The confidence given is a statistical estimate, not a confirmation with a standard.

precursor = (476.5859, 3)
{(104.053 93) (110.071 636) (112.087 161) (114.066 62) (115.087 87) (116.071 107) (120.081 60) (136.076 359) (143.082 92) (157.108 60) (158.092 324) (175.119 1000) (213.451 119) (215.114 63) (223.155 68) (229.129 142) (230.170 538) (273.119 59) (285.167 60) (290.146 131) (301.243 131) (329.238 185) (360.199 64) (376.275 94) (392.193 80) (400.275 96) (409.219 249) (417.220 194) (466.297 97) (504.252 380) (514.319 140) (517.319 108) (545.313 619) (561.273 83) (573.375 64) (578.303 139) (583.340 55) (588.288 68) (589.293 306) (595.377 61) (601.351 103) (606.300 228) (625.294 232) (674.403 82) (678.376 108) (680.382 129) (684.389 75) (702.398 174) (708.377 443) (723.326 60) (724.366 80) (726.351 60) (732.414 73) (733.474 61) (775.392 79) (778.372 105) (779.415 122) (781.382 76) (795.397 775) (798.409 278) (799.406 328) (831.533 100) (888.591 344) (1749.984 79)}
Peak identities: y1 +R = 175.119; y2 +D = 290.146; y5 +IGE = 589.293; y6 +H = 726.351; b2 +[+229.1629]-GL = 400.275; b3 +N = 514.319; b4 +S = 601.351; b5 +T = 702.398; y1-H2O = 157.108; y1-NH3 = 158.092; y2-NH3 = 273.119; b4-H2O = 583.340; b5-H2O = 684.389; a5 = 674.403; int. THIG = 409.219; H immonium = 110.071; R-NH3 immonium = 112.087; intact tag = 230.170
Interpretation: [+229.1629]-GLNSTHIGEDR
ID confidence: 0.99
Formula: C56[13C]4H99N18[15N]O21; Theoretical neutral mass: 1426.7367 Da; Error: -0.6 ppm; Intensity explained: 37%; Cleavages seen: 7 of 10; From protein: LETM1 domain-containing protein 1 (LETMD1, Q6P1Q0); Location: 311-321; Neutral mass: 1426.736 Da; Residues whose order the peaks leave open: G1-L2, I7-E9

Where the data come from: Sample origin: Homo sapiens. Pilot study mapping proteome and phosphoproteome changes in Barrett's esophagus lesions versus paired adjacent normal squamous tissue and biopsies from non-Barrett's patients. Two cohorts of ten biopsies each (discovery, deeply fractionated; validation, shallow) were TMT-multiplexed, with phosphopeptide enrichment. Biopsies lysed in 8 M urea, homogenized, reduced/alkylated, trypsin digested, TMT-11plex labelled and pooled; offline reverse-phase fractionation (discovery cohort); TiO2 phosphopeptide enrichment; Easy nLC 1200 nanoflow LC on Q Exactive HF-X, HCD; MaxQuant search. The sample: material: esophageal biopsy; multiplexed: Barrett's esophagus, paired adjacent normal and non-Barrett's control biopsies. The proteins were cleaved with trypsin. Data were collected on Q Exactive HF-X. Where isotope peaks gave a fragment's charge, it was converted to its singly charged m/z.